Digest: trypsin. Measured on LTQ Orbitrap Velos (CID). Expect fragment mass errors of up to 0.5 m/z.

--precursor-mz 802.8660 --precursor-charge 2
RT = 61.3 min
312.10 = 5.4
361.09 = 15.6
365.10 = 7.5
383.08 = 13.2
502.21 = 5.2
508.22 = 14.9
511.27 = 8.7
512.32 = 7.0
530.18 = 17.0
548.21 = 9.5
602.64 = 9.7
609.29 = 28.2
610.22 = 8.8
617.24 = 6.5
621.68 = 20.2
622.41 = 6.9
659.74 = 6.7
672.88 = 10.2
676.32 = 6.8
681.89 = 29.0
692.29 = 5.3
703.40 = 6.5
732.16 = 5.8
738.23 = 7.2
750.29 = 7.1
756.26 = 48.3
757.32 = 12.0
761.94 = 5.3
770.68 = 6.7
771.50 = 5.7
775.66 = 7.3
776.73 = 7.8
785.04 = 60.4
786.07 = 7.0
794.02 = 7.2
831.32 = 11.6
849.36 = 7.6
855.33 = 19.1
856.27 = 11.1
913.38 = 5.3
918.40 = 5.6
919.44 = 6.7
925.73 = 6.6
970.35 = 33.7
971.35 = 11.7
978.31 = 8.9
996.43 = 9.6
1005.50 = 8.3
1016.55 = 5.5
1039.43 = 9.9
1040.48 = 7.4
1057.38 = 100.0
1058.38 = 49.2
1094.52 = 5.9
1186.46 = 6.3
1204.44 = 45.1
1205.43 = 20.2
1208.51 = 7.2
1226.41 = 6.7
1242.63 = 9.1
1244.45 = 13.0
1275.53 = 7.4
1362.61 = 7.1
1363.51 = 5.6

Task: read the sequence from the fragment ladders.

Precursor m/z = 802.8660, charge = 2+, neutral mass = 1603.717 Da.

y series, C-terminal residue first, counted from water plus a proton (19.018):
y? 361.09: +342.07 = a mass that would fit R + W
y? 508.22: +147.13 = F
y? 609.29: +101.07 = T
y? 756.26: +146.97 = a mass that would fit F, or M(+15.99)
y? 855.33: +99.07 = V
y? 970.35: +115.02 = D
y? 1057.38: +87.03 = S
y? 1204.44: +147.06 = F
y? 1275.53: +71.09 = A
y? 1362.61: +87.08 = S
From the final y ion to the whole peptide (MH+): 242.11 = a mass that would fit E + L/I, or K/Q + N

From the N-terminus, the b series, with one proton (1.007) as its origin:
b? 548.21: +547.20 = an unread stretch
b? 750.29: +202.08 = a mass that would fit A + M, or C + V, or D + S, or T + T
b? 849.36: +99.07 = V
b? 996.43: +147.07 = a mass that would fit F, or M(+15.99)
b? 1244.45: +248.02 = a mass that would fit F + T, or M(+15.99) + T
Final b -> MH+ less water: 342.26 = a mass that would fit R + W

Result: <242.11>SAFSDV<147.07>TF<342.07>, incomplete where a mass is shown.

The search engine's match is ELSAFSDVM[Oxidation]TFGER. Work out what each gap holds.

EL accounts for the 242.11 gap (calc. 242.127).
M[Oxidation] accounts for the 147.07 gap (calc. 147.035).
GER accounts for the 342.07 gap (calc. 342.165).
Whole peptide: calculated 1603.719 Da, measured 1603.717.

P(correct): 0.99
What each peak is:
- 312.10: b3-H2O+
- 361.09: y3+
- 383.08: b4-H2O+
- 508.22: y4+
- 530.18: b5-H2O+
- 548.21: b5+
- 602.64: y10++
- 609.29: y5+
- 610.22: y5+ 13C
- 617.24: b6-H2O+
- 672.88: y12-H2O++
- 681.89: y12++
- 732.16: b7-H2O+
- 750.29: b7+
- 756.26: y6+
- 757.32: y6+ 13C
- 831.32: b8-H2O+
- 849.36: b8+
- 855.33: y7+
- 856.27: y7+ 13C
- 970.35: y8+
- 971.35: y8+ 13C
- 978.31: b9-H2O+
- 996.43: b9+
- 1039.43: y9-H2O+
- 1040.48: y9-H2O+ 13C
- 1057.38: y9+
- 1058.38: y9+ 13C
- 1186.46: y10-H2O+
- 1204.44: y10+
- 1205.43: y10+ 13C
- 1226.41: b11-H2O+
- 1244.45: b11+
- 1275.53: y11+
- 1362.61: y12+
- 1363.51: y12+ 13C